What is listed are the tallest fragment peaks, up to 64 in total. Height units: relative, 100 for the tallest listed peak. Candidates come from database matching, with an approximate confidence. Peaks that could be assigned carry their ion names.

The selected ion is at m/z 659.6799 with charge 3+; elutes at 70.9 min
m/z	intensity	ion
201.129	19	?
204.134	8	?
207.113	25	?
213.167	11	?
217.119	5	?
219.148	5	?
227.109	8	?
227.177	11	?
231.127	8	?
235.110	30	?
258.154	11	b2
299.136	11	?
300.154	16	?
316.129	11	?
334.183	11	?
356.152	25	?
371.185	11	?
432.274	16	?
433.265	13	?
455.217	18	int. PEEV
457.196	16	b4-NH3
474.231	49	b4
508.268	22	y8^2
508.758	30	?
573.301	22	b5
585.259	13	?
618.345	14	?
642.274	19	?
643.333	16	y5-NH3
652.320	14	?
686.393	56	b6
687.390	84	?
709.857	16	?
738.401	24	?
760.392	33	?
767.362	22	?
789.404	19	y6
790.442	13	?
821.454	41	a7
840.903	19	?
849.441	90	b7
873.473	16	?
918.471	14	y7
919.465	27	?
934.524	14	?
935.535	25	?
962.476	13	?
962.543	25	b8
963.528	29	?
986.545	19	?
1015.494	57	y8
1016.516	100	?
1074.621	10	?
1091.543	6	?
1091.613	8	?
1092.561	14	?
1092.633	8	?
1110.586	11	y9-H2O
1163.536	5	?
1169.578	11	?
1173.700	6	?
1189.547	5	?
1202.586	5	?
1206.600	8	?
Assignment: TRTDVLYLPEEVEWVK 0.99
Mods: none; Formula: C91H141N21O28; Calculated monoisotopic mass: 1976.0255 Da; Mass error: -3.9 ppm; Matched intensity: 35%; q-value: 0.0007

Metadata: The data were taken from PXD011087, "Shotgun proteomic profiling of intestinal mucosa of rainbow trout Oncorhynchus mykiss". Organism(s): Oncorhynchus mykiss. Sample details: material: posterior intestinal mucosa; treatment: Yersinia ruckeri biotype 2 (A7959-11) bath exposure; time: 3 days post exposure; extract: FASP tryptic digest. Proteolysis was carried out with trypsin. The instrument in this experiment was TripleTOF 5600.